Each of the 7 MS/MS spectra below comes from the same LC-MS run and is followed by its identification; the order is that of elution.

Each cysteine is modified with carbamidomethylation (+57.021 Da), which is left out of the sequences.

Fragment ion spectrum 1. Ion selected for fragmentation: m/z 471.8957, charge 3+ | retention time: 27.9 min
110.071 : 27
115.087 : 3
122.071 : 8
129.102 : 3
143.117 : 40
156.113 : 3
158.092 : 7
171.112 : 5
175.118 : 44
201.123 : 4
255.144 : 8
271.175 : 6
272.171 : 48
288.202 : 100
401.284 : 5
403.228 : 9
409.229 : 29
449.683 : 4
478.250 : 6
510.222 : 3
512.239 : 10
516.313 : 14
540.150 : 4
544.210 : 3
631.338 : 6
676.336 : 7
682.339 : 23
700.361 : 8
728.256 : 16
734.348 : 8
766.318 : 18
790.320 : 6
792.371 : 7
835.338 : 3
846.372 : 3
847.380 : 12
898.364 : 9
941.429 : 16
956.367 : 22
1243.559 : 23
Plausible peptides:
1. RCGNICHIDLR, probability 90%
Error: -7.9 ppm
Annotation:
y1 +R 175.118
y2 +L 288.202
y3 +D 403.228
y4 +I 516.313
y1-NH3 158.092
y2-NH3 271.175
imm H 110.071

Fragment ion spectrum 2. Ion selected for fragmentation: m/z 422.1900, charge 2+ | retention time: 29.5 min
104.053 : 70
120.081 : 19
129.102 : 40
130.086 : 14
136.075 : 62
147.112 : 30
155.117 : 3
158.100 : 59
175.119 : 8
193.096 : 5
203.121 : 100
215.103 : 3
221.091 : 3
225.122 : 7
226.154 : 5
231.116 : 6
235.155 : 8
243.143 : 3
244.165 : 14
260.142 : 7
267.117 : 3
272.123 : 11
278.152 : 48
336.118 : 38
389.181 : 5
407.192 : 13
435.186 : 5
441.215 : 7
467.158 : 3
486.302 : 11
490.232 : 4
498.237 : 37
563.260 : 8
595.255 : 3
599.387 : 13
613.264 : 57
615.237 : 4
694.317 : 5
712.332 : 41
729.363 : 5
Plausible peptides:
1. MVDGYMK, probability 99%
Error: -1.4 ppm
Annotation:
y1 +K 147.112
y2 +M 278.152
y3 +Y 441.215
y4 +G 498.237
y5 +D 613.264
y6 +V 712.332
b2 +MV 231.116
y1-H2O 129.102
y1-NH3 130.086
y2-H2O 260.142
y5-H2O 595.255
y6-H2O 694.317
a2 203.121
internal-GY-CO 193.096
internal-VD 215.103
internal-GY 221.091
internal-VDG 272.123
internal-DGY 336.118
internal-VDGY 435.186
internal-DGYM 467.158
imm M 104.053
imm Y 136.075

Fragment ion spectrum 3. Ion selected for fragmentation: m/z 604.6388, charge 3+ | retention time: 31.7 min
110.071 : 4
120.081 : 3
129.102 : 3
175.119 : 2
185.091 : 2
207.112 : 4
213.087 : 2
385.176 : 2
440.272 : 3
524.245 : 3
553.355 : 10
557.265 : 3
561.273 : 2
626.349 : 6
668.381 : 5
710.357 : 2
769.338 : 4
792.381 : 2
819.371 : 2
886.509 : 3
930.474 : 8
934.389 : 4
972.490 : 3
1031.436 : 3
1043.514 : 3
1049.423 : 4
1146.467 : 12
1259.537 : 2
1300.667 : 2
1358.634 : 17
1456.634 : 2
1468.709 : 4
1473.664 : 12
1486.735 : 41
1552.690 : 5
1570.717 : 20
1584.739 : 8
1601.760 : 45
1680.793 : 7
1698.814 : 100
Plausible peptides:
1. IPDGERVDFDDIHRK, probability 99%
Error: -0.9 ppm
Annotation:
y3 +HRK 440.272
y4 +I 553.355
y5 +D 668.381
y7 +FD 930.474
y10 +RVD 1300.667
y12 +GE 1486.735
y13 +D 1601.760
y14 +P 1698.814
y1-H2O 129.102
y13-NH3 1584.739
y13-H2O++ 792.381
y14-H2O 1680.793
internal-PD-CO 185.091
internal-PD 213.087
imm H 110.071
imm F 120.081

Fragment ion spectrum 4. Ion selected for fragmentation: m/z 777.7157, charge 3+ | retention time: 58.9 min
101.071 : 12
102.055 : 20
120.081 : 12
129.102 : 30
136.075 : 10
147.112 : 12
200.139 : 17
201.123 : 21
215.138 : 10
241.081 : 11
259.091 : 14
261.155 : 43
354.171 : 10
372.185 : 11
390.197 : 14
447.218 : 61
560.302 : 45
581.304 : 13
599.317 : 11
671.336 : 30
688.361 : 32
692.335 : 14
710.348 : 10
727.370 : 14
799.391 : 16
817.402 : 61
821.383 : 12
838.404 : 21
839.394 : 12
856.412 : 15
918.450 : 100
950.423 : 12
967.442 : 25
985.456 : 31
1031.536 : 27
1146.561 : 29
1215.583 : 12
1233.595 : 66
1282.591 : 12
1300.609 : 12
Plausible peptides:
1. ENKNLQEEISDLTEQLGEGGK, probability 99%
Error: +0.6 ppm
Annotation:
y1 +K 147.112
y3 +GG 261.155
y4 +E 390.197
y5 +G 447.218
y6 +L 560.302
y7 +Q 688.361
y8 +E 817.402
y9 +T 918.450
y10 +L 1031.536
y11 +D 1146.561
y12 +S 1233.595
b3 +ENK 372.185
b5 +NL 599.317
b6 +Q 727.370
b7 +E 856.412
b8 +E 985.456
b11 +ISD 1300.609
y1-H2O 129.102
y7-NH3 671.336
y8-H2O 799.391
y12-H2O 1215.583
b5-H2O 581.304
b6-NH3 710.348
b7-H2O 838.404
b7-NH3 839.394
b8-H2O 967.442
b11-H2O 1282.591
a1 102.055
internal-IS 201.123
internal-LT 215.138
internal-EE-H2O 241.081
internal-EE 259.091
imm Q 101.071

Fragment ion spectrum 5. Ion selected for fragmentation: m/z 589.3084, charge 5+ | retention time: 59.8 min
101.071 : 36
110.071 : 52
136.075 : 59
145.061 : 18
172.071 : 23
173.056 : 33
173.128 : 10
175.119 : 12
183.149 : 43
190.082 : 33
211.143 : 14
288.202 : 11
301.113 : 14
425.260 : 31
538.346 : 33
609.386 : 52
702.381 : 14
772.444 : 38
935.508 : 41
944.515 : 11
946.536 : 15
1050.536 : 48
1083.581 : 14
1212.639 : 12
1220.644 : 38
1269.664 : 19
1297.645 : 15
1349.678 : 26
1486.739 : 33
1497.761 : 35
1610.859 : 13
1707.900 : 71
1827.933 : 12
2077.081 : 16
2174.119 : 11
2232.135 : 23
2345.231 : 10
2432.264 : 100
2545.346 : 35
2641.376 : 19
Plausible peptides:
1. DGQPLSLGPHIEIVHEGLDYYALHIR, probability 99%
Error: -1.0 ppm
Annotation:
y1 +R 175.119
y2 +I 288.202
y3 +H 425.260
y4 +L 538.346
y5 +A 609.386
y6 +Y 772.444
y7 +Y 935.508
y8 +D 1050.536
y10 +GL 1220.644
y11 +E 1349.678
y12 +H 1486.739
y15 +EIV 1827.933
y19 2232.135
y20 +L 2345.231
y21 +S 2432.264
y22 +L 2545.346
b2 +DG 173.056
b3 +Q 301.113
a2 145.061
internal-PL-CO 183.149
internal-PL 211.143
imm Q 101.071
imm H 110.071
imm Y 136.075

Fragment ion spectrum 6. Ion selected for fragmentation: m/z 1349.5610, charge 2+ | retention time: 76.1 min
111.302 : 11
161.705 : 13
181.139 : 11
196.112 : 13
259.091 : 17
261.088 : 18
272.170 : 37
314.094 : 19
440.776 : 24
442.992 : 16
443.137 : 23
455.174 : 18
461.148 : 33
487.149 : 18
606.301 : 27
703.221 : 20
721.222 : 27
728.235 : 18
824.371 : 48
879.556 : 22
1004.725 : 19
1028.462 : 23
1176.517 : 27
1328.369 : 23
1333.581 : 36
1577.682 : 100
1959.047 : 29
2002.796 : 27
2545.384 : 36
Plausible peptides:
1. DSEEMEIDGDPFSAFGFSMNGYPR, probability 90%
Error: +2.8 ppm
Annotation:
y2 +PR 272.170
y5 +NGY 606.301
y7 +SM 824.371
y9 +GF 1028.462
y12 +SAF 1333.581
y14 +PF 1577.682
b4 461.148
b6 +ME 721.222
b3-H2O 314.094
b4-H2O 443.137
b6-H2O 703.221

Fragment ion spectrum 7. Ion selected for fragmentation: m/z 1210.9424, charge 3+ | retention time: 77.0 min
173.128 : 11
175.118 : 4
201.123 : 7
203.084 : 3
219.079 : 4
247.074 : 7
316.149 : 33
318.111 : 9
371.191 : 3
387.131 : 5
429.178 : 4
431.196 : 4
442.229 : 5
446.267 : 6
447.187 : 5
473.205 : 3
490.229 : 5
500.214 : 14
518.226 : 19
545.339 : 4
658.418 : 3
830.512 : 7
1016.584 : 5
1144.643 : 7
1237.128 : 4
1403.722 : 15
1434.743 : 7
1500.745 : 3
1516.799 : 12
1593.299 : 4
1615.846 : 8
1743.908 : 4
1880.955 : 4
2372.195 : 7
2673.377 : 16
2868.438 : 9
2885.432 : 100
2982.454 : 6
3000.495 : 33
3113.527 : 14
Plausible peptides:
1. SLDMAIDPDSLTYTVQHQVLGSDQWTALVTGLR, probability 99%
Error: +0.5 ppm
Annotation:
y1 +R 175.118
y4 +TGL 446.267
y5 +V 545.339
y6 +L 658.418
y8 +TA 830.512
y9 +W 1016.584
y10 +Q 1144.643
y13 +GSD 1403.722
y14 +L 1516.799
y15 +V 1615.846
y16 +Q 1743.908
y21 2372.195
y22++ +T 1237.128
y24 +SL 2673.377
y26 +PD 2885.432
y27 +D 3000.495
y27++ 1500.745
y28 +I 3113.527
b2 +SL 201.123
b3 +D 316.149
b4 +M 447.187
b5 +A 518.226
y26-NH3 2868.438
y26-NH3++ 1434.743
y27-H2O 2982.454
b4-H2O 429.178
b5-H2O 500.214
a2 173.128
a5 490.229
internal-MA 203.084
internal-DM-CO 219.079
internal-DM 247.074
internal-DMA 318.111
internal-LDMA 431.196

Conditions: The biological material was derived from Mus musculus. Experimental condition: material: heart. enzyme=trypsin. The instrument in this experiment was Q Exactive.